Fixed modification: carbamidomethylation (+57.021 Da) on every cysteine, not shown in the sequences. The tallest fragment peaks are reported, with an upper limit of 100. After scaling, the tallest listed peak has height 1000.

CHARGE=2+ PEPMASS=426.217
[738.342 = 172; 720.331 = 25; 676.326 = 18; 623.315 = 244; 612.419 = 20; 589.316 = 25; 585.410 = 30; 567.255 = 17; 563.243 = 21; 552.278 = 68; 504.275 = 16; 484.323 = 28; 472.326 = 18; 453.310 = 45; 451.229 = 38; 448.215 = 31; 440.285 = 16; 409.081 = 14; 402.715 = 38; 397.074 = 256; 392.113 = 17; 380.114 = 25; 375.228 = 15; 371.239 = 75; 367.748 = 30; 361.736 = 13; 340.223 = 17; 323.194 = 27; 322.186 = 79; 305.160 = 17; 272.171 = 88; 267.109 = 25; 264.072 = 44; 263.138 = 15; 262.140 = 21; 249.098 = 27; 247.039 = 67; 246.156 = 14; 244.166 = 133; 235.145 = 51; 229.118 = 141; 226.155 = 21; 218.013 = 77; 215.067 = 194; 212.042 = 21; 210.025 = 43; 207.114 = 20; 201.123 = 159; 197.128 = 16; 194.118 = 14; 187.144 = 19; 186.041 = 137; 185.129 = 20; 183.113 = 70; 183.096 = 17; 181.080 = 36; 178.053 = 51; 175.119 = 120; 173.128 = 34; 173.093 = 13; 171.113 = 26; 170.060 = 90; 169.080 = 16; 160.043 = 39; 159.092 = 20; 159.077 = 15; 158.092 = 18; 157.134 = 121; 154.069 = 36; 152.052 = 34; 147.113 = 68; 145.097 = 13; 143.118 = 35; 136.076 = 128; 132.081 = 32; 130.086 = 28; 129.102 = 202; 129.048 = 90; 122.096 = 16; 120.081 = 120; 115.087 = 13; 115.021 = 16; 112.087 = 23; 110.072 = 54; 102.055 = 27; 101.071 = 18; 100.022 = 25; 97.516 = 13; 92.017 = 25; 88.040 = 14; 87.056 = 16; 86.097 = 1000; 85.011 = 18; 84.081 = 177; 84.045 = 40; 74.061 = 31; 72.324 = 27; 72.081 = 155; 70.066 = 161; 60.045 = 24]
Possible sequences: {"LDATEFR": "99%"}
Chemical formula: C37H58N10O13; Theoretical neutral mass: 850.4185 Da; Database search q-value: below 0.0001; Precursor neutral mass: 850.419 Da; Order taken from the database: none
Marked peaks:
74.061 Imm-T
84.045 Imm-E-H2O
86.097 Imm-L/I
88.040 Imm-D
102.055 Imm-E
112.087 Imm-R-NH3
120.081 Imm-F
158.092 y1-NH3+
175.119 y1+
201.123 a2+
229.118 b2+
305.160 y2-NH3+
322.186 y2+
451.229 y3+
552.278 y4+
623.315 y5+
720.331 y6-H2O+
738.342 y6+

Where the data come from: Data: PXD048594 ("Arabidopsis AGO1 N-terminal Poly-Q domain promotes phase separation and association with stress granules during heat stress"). The sample material stems from Arabidopsis thaliana. Sample conditions: material: seedlings, GFP immunoprecipitate. The sample was digested using trypsin. Mass spectrometer: Q Exactive Plus.